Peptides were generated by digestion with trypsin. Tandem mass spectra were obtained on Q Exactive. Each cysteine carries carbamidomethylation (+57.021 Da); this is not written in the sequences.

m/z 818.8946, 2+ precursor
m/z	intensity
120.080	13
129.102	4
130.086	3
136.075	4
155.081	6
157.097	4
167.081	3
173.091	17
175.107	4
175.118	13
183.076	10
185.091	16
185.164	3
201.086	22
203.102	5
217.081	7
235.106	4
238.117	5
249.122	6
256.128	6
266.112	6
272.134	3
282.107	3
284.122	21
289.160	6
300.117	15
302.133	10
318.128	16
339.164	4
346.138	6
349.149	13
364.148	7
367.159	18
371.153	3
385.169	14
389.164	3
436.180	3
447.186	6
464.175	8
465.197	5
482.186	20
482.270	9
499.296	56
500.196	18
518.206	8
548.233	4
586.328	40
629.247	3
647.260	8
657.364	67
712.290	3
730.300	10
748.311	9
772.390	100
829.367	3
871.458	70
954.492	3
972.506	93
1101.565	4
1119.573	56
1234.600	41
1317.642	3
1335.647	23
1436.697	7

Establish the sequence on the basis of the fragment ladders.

With m/z 818.8946 and charge 2+, the precursor has a neutral mass of 1635.775 Da.

y series (read from the C-terminus; start 19.018, water plus a proton):
y1 175.118: +156.100 = R
y2 289.160: +114.042 = N
y4 499.296: +210.136 = a gap that may be L/I + P (this step gives no order)
y5 586.328: +87.032 = S
y6 657.364: +71.036 = A
y7 772.390: +115.026 = D
y8 871.458: +99.068 = V
y9 972.506: +101.048 = T
y10 1119.573: +147.067 = F
y11 1234.600: +115.027 = D
y12 1335.647: +101.047 = T
y13 1436.697: +101.050 = T
From the last y ion to the whole peptide (MH+): 200.08 = a gap that may be A + E (this step gives no order)

Here is the b series, read from the N-terminus and starting from a proton (1.007):
b2 201.086: +200.079 = a gap that may be A + E (this step gives no order)
b3 302.133: +101.047 = T
b5 518.206: +216.073 = a gap that may be D + T, or E + S (this step gives no order)

Together the steps give [200.079]TTDFTVDAS[210.136]NR, with each open stretch written as its mass.

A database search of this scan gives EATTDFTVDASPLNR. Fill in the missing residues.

Gap 200.079 -> EA (200.080)
Gap 210.136 -> PL (210.137)
The peptide's calculated mass is 1635.774 Da.

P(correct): 0.99
Labelled peaks: 772.390: y7, 972.506: y9, 871.458: y8, 657.364: y6, 499.296: y4, 1119.573: y10, 1234.600: y11, 586.328: y5, 1335.647: y12, 201.086: b2, 284.122: b3-H2O, 500.196: b5-H2O, 173.091: a2, 185.091: int. SP, 318.128: int. TTD, 300.117: int. TTD-H2O, 385.169: b4-H2O, 120.080: imm F, 175.118: y1, 183.076: b2-H2O, 302.133: b3, 482.270: y4-NH3, 748.311: b7-H2O, 518.206: b5, 647.260: b6-H2O, 364.148: int. TDF, 1436.697: y13, 217.081: int. TD, 256.128: int. ASP, 346.138: int. TDF-H2O, 249.122: int. FT, 289.160: y2, 465.197: int. TTDF, 203.102: int. TT, 238.117: int. ASP-H2O, 175.107: int. TT-CO, 157.097: int. SP-CO, 1101.565: y10-H2O, 272.134: y2-NH3, 389.164: int. ATTD, 167.081: int. SP-H2O, 371.153: int. DASP, 954.492: y9-H2O, 1317.642: y12-H2O